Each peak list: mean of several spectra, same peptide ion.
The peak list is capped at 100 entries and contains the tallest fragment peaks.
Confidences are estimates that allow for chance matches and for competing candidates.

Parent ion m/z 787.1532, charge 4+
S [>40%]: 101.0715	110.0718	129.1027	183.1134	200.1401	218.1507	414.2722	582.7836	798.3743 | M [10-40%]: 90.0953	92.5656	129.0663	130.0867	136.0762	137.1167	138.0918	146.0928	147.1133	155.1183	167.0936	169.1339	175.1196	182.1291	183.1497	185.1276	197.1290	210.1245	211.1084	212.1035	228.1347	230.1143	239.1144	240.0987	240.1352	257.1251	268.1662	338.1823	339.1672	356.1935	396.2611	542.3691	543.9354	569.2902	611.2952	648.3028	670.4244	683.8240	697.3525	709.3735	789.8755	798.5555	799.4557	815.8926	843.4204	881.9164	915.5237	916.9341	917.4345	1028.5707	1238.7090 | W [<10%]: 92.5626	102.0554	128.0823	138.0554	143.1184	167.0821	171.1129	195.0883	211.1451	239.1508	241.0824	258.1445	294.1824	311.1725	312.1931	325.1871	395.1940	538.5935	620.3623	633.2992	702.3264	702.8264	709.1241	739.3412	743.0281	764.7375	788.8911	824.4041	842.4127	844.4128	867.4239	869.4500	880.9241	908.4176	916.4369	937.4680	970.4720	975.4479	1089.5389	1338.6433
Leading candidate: QVQQPVMDR[Label:13C(6)15N(4)]YQQHGMAPLTQEQKPVAK - 0.90
Mods: a heavy SILAC label on R9
Formula: C129[13C]6H219N37[15N]4O41S2
Cleavages seen: 9 of 26
Organism: Escherichia coli
Fragment assignments:
* 147.1133 = y1
* 218.1507 = y2
* 414.2722 = y4
* 542.3691 = y5
* 670.4244 = y6
* 1028.5707 = y9
* 1238.7090 = y11
* 228.1347 = b2
* 356.1935 = b3
* 129.1027 = y1-H2O
* 130.0867 = y1-NH3
* 396.2611 = y4-H2O
* 210.1245 = b2-H2O
* 211.1084 = b2-NH3
* 338.1823 = b3-H2O
* 339.1672 = b3-NH3
* 908.4176 = b8-H2O
* 683.8240 = b11-NH3++
* 815.8926 = b13-H2O++
* 844.4128 = b14-H2O++
* 101.0715 = a1
* 200.1401 = a2
* 268.1662 = internal-PVA
* 294.1824 = internal-PLT-H2O
* 312.1931 = internal-PLT
* 325.1871 = internal-QPV
* 569.2902 = internal-PLTQE
* 697.3525 = internal-PLTQEQ
* 102.0554 = E immonium
* 110.0718 = H immonium
* 136.0762 = Y immonium

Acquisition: Sample species: Escherichia coli. Fragmentation by HCD.